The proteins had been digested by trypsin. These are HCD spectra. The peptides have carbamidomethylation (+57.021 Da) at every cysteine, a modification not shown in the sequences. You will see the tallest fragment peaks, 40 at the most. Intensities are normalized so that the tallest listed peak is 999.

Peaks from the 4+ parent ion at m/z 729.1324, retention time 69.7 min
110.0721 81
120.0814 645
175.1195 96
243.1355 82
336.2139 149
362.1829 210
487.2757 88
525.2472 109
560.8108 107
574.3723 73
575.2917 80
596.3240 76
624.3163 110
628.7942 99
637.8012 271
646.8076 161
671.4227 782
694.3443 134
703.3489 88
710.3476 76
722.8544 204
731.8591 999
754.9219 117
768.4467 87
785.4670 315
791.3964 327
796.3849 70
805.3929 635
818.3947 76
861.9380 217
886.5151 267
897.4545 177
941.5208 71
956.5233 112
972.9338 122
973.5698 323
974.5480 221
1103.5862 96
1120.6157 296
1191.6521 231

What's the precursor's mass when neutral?
2912.500 Da, calculated as (m/z − 1.00728) × 4.

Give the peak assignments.
110.0721,imm(H)
120.0814,imm(F)
175.1195,y1
336.2139,y6^2
362.1829,b3
487.2757,y9^2
525.2472,b4
560.8108,y10^2
574.3723,y5
596.3240,y11^2
624.3163,b5
637.8012,b12-H2O^2
646.8076,b12^2
671.4227,y6
694.3443,b13-H2O^2
703.3489,b13^2
722.8544,b14-H2O^2
731.8591,b14^2
754.9219,y14^2
785.4670,y7
796.3849,b15-H2O^2
805.3929,b15^2
818.3947,b7
861.9380,b16^2
886.5151,y8
897.4545,b17^2
956.5233,y9-NH3
1103.5862,y10-NH3
1120.6157,y10
1191.6521,y11

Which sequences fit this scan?
* (-17.03)-QLHYVGHSQGTTIGFIAFSTNPSLAKR, probability 0.99

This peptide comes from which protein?
Gastric triacylglycerol lipase (LIPF, P07098), residues 165 to 191.

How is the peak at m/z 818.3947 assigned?
m/z 818.3947 is labelled b7, which refers to the first 7 residues (QLHYVGH), charge 1+.

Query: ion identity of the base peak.
The peak at m/z 731.8591 is the ion b14^2, which here means the first 14 residues (QLHYVGHSQGTTIG), charge 2+.